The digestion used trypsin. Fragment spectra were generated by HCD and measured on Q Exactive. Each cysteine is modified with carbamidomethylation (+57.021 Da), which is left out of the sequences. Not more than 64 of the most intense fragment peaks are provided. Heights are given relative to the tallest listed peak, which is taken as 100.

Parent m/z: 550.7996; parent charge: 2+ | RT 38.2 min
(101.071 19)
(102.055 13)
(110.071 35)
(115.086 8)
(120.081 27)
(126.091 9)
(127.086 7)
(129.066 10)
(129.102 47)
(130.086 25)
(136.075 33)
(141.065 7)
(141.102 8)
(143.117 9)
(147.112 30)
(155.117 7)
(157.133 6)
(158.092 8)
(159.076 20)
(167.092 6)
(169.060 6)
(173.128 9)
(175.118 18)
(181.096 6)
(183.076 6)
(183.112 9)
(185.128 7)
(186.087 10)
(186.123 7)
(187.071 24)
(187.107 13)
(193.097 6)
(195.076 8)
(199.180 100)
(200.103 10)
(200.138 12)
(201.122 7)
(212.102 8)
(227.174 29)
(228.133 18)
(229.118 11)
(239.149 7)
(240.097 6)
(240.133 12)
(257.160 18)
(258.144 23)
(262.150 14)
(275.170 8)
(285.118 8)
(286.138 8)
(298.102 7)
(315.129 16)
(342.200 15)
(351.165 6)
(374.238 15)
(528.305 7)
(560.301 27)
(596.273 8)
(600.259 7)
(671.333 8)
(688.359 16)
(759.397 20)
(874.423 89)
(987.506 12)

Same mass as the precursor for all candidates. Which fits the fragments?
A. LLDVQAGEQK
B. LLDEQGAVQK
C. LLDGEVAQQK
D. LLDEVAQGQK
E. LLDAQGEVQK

Result: E, LLDAQGEVQK. b and y ions matched in the spectrum: 7 for A, 8 for B, 7 for C, 7 for D and 10 for E.

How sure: very high
Annotated peaks: y1 (147.11), y2 (275.17), y3 (374.24), y5 (560.30), y6 (688.36), y7 (759.40), y8 (874.42), y9 (987.51), b2 (227.17), b3 (342.20), y1-H2O (129.10), y1-NH3 (130.09), y2-H2O (257.16), y2-NH3 (258.14), y6-NH3 (671.33), a2 (199.18), int QG-CO (158.09), int DA-CO (159.08), int QG (186.09), int DA (187.07), int AQ (200.10), int VQ-CO (200.14), int LD-CO (201.12), int VQ (228.13), int LD (229.12), int GEV (286.14), int DAQ (315.13), Q immonium (101.07), E immonium (102.06)